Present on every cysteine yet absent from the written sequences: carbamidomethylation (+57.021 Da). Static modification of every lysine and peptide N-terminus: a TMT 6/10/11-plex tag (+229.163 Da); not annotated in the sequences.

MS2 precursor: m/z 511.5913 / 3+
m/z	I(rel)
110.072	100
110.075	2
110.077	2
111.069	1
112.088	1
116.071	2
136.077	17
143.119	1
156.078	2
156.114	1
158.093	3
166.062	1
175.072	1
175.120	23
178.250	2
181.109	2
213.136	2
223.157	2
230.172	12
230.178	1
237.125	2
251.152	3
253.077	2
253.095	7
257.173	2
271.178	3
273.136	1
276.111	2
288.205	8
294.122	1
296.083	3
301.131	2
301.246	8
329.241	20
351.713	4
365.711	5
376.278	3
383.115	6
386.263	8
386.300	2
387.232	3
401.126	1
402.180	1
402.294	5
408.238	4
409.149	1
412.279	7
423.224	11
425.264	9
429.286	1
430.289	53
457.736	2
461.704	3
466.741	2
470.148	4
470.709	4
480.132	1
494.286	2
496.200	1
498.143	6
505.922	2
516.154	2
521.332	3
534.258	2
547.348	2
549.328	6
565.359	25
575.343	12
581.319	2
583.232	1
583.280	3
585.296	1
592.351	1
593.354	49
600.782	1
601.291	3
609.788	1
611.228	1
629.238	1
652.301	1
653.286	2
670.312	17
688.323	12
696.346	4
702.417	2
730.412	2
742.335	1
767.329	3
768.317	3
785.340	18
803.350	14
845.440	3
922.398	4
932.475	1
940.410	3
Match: VTYHDSCH[+15.9949]LR
Confidence: likely
Peak labels: 110.072 Imm-H, 112.088 Imm-R-NH3, 136.077 Imm-Y, 158.093 y1-NH3, 175.120 y1, 230.172 cleaved tag, 253.095 internal HD, 271.178 y2-NH3, 273.136 internal YH-CO, 288.205 y2, 301.131 internal YH, 301.246 a1, 329.241 b1, 365.711 b4 2+, 383.115 internal SCH[+15.9949]-H2O, 401.126 internal SCH[+15.9949], 402.180 y6 2+, 402.294 a2, 412.279 b2-H2O, 423.224 b5 2+, 430.289 b2, 457.736 b6-H2O 2+, 461.704 y7-H2O 2+, 466.741 b6 2+, 470.709 y7 2+, 516.154 internal DSCH[+15.9949], 565.359 a3, 575.343 b3-H2O, 583.280 y4-H2O, 593.354 b3, 601.291 y4, 670.312 y5-H2O, 688.323 y5, 702.417 a4, 730.412 b4, 785.340 y6-H2O, 803.350 y6, 845.440 b5, 922.398 y7-H2O, 932.475 b6, 940.410 y7

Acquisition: This one is from Desulfitobacterium hafniense DCB-2. The sample: strain: DCB-2; material: cells; extract: OFF-Gel peptide fraction; fraction: 10. The peptides result from digestion with trypsin. Recorded with HCD fragmentation (instrument: Orbitrap Fusion Lumos).